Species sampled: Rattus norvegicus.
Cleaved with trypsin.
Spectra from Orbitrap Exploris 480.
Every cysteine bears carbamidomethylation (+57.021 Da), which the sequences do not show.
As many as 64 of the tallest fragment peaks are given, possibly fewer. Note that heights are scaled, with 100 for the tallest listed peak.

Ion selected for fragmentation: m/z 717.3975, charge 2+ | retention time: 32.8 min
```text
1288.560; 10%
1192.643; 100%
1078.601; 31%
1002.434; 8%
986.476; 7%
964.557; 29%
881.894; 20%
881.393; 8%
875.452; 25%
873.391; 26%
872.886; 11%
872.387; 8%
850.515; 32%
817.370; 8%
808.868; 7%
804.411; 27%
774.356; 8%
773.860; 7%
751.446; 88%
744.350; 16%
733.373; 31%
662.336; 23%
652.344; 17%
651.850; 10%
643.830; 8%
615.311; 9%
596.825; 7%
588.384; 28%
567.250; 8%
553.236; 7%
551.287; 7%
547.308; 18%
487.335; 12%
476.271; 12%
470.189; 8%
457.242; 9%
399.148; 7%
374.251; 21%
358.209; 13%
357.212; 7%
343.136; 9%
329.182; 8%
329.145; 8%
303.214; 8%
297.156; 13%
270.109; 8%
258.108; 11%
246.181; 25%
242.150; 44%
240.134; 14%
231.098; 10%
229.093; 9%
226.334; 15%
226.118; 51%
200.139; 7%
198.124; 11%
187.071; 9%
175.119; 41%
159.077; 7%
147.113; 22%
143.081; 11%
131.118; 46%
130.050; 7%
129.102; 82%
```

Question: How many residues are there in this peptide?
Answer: The peptide is 12 residues long.

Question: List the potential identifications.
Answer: LQNNNVYTIAKR - 99%

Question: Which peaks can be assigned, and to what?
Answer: [(175.119, "y1"), (242.150, "b2"), (303.214, "y2"), (343.136, "internal-NNN"), (374.251, "y3"), (487.335, "y4"), (567.250, "b5-NH3"), (588.384, "y5"), (596.825, "y10^2"), (651.850, "y11-H2O^2"), (652.344, "y11-NH3^2"), (751.446, "y6"), (850.515, "y7"), (964.557, "y8"), (1078.601, "y9"), (1192.643, "y10")]
Apparently also in the isolation window: KAEGAGTEEEGTQKESEPQAAADATEVK, charge 4, m/z 716.09; its peaks: y1 147.113, b2 200.139, y2 246.181, b3 329.182, b5 457.242, y4 476.271, y5 547.308, b7 615.311, y6 662.336, y7 733.373, b8 744.350, y8 804.411, b9 873.391, y9 875.452, b10 1002.434, b13 1288.560